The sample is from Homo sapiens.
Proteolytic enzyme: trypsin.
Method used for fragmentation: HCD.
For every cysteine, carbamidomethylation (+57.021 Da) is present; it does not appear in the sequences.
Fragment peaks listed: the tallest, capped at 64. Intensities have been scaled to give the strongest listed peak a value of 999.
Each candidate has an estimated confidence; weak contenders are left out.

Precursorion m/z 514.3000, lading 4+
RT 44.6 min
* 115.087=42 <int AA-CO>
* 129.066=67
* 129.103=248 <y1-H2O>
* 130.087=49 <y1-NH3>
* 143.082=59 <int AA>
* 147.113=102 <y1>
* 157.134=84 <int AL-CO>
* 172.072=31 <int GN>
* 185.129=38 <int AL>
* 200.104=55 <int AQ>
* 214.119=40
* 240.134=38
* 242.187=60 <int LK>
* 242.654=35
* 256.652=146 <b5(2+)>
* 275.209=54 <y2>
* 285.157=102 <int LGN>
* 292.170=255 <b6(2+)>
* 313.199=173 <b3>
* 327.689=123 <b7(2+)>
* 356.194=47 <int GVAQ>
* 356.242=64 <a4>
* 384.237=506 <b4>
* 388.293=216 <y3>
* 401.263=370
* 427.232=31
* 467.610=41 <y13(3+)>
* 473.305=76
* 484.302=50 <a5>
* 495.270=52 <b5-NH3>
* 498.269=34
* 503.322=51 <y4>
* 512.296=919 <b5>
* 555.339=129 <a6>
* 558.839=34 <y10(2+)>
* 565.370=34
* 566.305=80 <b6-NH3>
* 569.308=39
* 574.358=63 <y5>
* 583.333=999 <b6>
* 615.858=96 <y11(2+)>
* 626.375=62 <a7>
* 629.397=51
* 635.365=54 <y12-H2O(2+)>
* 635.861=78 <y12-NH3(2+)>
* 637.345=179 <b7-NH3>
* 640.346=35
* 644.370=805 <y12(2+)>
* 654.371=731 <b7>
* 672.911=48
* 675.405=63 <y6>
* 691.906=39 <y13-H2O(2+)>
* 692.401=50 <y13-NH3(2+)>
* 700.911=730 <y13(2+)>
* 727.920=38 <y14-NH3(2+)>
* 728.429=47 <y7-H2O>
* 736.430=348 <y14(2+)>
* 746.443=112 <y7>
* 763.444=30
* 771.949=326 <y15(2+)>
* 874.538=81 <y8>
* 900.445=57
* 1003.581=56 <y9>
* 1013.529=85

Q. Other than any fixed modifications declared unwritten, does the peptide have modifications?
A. None to report.

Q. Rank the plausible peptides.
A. RGVAQAALGNLEKATADLKK
ID confidence: 99%

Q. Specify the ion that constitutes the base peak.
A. m/z 583.333 is identified as b6, representing the first 6 residues (RGVAQA), charge 1+.

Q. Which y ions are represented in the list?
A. y1, y2, y3, y4, y5, y6, y7, y8, y9, y10, y11, y12, y13, y14 and y15.

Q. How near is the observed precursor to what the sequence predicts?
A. We calculate m/z 514.2984, so the error is +3.2 ppm.

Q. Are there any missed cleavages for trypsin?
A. The sequence shows 3: after R1, K13 and K19.